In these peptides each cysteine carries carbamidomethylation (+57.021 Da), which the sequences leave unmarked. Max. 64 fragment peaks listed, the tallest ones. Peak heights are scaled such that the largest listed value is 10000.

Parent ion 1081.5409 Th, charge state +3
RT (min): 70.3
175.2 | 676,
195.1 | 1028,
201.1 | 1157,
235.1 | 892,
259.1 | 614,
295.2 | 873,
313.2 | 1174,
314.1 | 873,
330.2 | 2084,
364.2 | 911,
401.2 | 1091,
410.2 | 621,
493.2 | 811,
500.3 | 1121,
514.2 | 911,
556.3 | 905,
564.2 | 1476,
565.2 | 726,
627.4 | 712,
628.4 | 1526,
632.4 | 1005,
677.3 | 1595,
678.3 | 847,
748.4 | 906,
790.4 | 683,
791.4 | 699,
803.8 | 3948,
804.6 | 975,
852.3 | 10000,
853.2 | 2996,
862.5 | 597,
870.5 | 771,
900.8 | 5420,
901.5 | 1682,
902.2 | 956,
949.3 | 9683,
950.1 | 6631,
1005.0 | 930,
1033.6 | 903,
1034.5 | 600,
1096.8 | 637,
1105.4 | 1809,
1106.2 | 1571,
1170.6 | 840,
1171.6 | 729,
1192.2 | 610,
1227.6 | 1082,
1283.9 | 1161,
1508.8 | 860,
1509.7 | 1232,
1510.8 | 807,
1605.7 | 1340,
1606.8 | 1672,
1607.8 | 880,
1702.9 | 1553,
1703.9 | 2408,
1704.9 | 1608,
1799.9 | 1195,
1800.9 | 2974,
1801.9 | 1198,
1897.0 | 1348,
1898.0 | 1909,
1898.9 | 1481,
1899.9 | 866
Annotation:
852.3 y14++
949.3 y16++
900.8 y15++
803.8 y13++
1800.9 y15
1703.9 y14
1898.0 y16
1105.4 y19++ or b21++
1606.8 y13
1704.9 y14 isotope
677.3 b6
628.4 y5
1898.9 y16 isotope
564.2 b5
1509.7 y12
1801.9 y15 isotope
1283.9 y23++
500.3 y4
1227.6 y22++
1005.0 y17-NH3++ or y17-H2O++
364.2 b3
1033.6 y8
235.1 b2
1607.8 y13 isotope
678.3 b6 isotope
1170.6 y9
493.2 b4
1510.8 y12 isotope
870.5 y7
1171.6 y9 isotope
565.2 b5 isotope
790.4 b7
175.2 y1
1034.5 y8 isotope
Best candidate: YAEEALLAGDPSQPPPPPLQ[Deamidated]HYLEQPVER (confidence 0.80)
Neutral mass: 3241.601 Da

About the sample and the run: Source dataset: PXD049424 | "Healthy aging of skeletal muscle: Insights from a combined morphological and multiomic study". The sample material stems from Homo sapiens. Label-free proteomic profiling of healthy human skeletal muscle biopsies from two groups, to describe molecular differences in muscle under physiological conditions. The proteomes of the two groups were compared as part of a combined morphological, transcriptomic and proteomic study. Sample details: material: skeletal muscle biopsy; clinical group: healthy (no neuromuscular disorder); extract: whole tissue protein lysate, tryptic digest. Cleavage enzyme: trypsin. Precursors were fragmented using HCD; instrument: Orbitrap Fusion Lumos. MS2 resolution: low (0.5 m/z tolerance).